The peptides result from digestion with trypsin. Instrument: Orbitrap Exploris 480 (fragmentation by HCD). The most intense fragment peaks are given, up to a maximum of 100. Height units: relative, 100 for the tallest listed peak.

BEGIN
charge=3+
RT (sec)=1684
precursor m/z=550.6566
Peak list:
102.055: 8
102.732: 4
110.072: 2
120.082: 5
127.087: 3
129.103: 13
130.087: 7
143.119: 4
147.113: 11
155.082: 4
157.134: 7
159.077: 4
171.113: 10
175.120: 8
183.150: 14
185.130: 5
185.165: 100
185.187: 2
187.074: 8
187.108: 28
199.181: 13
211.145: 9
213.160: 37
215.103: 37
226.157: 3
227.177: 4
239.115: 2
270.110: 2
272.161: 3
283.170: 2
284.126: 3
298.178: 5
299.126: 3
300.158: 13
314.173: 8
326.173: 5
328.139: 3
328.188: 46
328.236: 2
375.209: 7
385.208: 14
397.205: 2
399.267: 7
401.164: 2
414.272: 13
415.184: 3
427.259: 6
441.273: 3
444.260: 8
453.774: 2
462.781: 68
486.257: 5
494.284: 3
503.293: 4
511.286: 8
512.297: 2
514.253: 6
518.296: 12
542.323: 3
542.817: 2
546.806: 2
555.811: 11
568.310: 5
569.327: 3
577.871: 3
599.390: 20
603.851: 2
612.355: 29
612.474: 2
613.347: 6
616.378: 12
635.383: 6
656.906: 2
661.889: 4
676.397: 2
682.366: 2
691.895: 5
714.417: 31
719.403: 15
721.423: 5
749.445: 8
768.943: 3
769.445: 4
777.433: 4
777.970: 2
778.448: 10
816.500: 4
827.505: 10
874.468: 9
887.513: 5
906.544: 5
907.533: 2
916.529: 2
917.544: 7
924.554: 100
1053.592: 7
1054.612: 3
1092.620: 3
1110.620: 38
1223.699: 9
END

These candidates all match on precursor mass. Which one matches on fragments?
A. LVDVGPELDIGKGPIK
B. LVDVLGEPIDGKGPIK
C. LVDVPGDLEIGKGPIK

Best fit: B

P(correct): 0.99
Ion assignments:
924.554 → y9+
185.165 → a2+
462.781 → y9++
328.188 → b3+
1110.620 → y11+
215.103 → int VD
213.160 → b2+
714.417 → y7+
612.355 → y12++
187.108 → int VD-CO
599.390 → y6+
719.403 → y14++
385.208 → int DVLG
183.150 → int PI-CO
414.272 → y4+
300.158 → int LGE
129.103 → y1-H2O+
518.296 → y10-H2O++
555.811 → y11++
147.113 → y1+
171.113 → int LG
827.505 → y8+
211.145 → int PI
1223.699 → y12+
187.074 → int GE
511.286 → int PIDGK
102.055 → immonium E
314.173 → int VDV
1053.592 → y10+
130.087 → y1-NH3+
427.259 → b4+
326.173 → int PID
568.310 → int PIDGKG
906.544 → y9-H2O+
159.077 → int GE-CO
769.445 → y15++ iso1
155.082 → int GP
661.889 → y13++
143.119 → int LG-CO
768.943 → y15++
127.087 → int GP-CO
284.126 → int GEP
907.533 → y9-NH3+
453.774 → y9-H2O++
546.806 → y11-H2O++